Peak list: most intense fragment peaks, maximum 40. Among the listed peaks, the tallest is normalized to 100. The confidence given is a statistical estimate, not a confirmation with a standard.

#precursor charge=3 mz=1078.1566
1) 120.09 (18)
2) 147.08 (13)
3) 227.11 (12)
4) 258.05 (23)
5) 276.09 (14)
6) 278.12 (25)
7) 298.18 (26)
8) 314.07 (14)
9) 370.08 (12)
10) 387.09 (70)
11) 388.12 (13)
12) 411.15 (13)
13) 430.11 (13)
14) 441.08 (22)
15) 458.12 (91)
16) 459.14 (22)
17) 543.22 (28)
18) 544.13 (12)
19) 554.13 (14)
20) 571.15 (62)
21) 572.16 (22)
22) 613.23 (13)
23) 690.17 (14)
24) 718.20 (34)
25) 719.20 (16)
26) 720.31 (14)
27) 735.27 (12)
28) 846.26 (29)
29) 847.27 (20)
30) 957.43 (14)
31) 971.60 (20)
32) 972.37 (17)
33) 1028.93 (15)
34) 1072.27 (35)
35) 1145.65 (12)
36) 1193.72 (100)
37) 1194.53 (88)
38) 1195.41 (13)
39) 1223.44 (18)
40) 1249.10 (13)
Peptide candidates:
* C(cam)PEALFQPSFLGMEAC(cam)GIHETTYNSIMK at M+1, moderate
* C(cam)PEALFQ(deam)PSFLGMEAC(cam)GIHETTYNSIMK, very low
Observed mass: 3231.448 Da (M+1 peak)
Fragment annotation for the first candidate: imm F (120.09); y1 (147.08); b2 (258.05); y2 (278.12); b3 (387.09); b3 M+1 (388.12); a4 (430.11); b4 (458.12); b4 M+1 (459.14); a5 (543.22); b5 (571.15); b5 M+1 (572.16); b6 (718.20); b6 M+1 (719.20); b7 (846.26); b7 M+1 (847.27); y8 (957.43); y17^2 (971.60); y21^2 (1193.72); y10 (1223.44)

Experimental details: Organisms in this study: Drosophila melanogaster and Homo sapiens. Sample details: strain: S2. The digestion used trypsin. The instrument used was Orbitrap Fusion. Fragment tolerance: 0.5 m/z.